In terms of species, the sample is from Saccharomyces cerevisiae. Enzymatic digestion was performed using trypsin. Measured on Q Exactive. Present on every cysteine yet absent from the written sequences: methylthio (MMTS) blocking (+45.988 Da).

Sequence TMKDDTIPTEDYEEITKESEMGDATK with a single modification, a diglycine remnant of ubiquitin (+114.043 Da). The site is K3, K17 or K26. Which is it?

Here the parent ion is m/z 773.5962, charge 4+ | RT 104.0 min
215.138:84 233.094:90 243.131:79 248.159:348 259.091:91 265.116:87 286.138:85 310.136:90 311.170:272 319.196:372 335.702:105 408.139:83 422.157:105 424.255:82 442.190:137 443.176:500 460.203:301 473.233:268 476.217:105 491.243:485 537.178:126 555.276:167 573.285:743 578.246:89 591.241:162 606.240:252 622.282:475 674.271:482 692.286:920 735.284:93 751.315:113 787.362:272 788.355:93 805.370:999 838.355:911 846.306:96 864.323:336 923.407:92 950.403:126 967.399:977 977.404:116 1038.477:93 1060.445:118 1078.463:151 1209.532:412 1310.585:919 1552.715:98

For y5 at 491.243, y8 at 838.355 and y9 at 967.399, K17 gives a match and placement on K26 gives none. Ion(s) b6 at 692.286, b7 at 805.370 and y11 at 1310.585: match for K17, no match for K3. The site is K17: TMKDDTIPTEDYEEITK[GG]ESEMGDATK.

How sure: good
Annotation: 248.159: y2 +TK | 319.196: y3 +A | 491.243: y5 +GD | 622.282: y6 +M | 838.355: y8 +SE | 967.399: y9 +E | 1209.532: y10 +K[GG] | 1310.585: y11 +T | 1552.715: y13 +EI | 233.094: b2 +TM | 476.217: b4 +KD | 591.241: b5 +D | 692.286: b6 +T | 805.370: b7 +I | 473.233: y5-H2O | 674.271: b6-H2O | 787.362: b7-H2O | 215.138: int(TI) | 243.131: int(EI) | 259.091: int(EE) | 408.139: int(EDY) | 422.157: int(YEE) | 443.176: int(PTED) | 460.203: int(KDDT) | 537.178: int(EDYE) | 606.240: int(PTEDY) | 735.284: int(PTEDYE)